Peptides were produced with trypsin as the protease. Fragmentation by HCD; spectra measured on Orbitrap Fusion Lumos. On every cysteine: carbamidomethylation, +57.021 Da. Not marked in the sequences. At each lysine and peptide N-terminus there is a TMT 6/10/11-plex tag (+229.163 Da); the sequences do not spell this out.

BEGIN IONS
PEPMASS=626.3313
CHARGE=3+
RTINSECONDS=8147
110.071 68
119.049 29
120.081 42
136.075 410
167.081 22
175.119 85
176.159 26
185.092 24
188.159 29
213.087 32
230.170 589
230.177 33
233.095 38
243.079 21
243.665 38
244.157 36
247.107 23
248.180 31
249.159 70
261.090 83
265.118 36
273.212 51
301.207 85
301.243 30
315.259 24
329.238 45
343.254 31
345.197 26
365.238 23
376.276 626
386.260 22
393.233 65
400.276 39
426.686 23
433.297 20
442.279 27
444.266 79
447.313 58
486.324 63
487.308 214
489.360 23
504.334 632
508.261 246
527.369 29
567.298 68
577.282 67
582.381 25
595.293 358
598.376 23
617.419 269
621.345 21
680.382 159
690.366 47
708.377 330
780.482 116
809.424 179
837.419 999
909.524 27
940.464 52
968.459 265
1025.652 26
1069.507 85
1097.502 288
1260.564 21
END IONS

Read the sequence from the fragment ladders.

Charge 3+ and m/z 626.3313 put the neutral mass of the precursor at 1875.972 Da.

From the C-terminus, the y series, with water plus one proton (19.018) as its origin:
y1 376.276: +357.258 = K(+229.16)
y2 504.334: +128.058 = Q
y3 617.419: +113.085 = L/I
y4 780.482: +163.063 = Y
y5 909.524: +129.042 = E
Spacing between the final y ion and MH+: 967.46 = residues not identified by this step

The b series is read from the N-terminus and starts from a proton (1.007):
b1 393.233: +392.226 = Y with the terminal +229.16
b2 508.261: +115.028 = D
b3 595.293: +87.032 = S
b4 708.377: +113.084 = L/I
b5 837.419: +129.042 = E
b6 968.459: +131.040 = M
b7 1097.502: +129.043 = E
b8 1260.564: +163.062 = Y
Last b ion to MH+ minus water: 598.40 = residues not identified by this step

Calculated mass 1875.969 Da; matched peptide YDSLEMEYLQK. These steps cannot tell L from I.

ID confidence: high
What each peak is:
b5: 837.419
y2: 504.334
y1: 376.276
intact tag: 230.170
imm(Y): 136.075
b3: 595.293
b4: 708.377
b7: 1097.502
y3: 617.419
b6: 968.459
b2: 508.261
y2-NH3: 487.308
a5: 809.424
a4: 680.382
y4: 780.482
a7: 1069.507
internal EM: 261.090
a3: 567.298
b3-H2O: 577.282
b1: 393.233
y2-H2O: 486.324
a6: 940.464
b4-H2O: 690.366
internal EM-CO: 233.095
y2-NH3++: 244.157
y5: 909.524
a1: 365.238
internal EM-H2O: 243.079
b8: 1260.564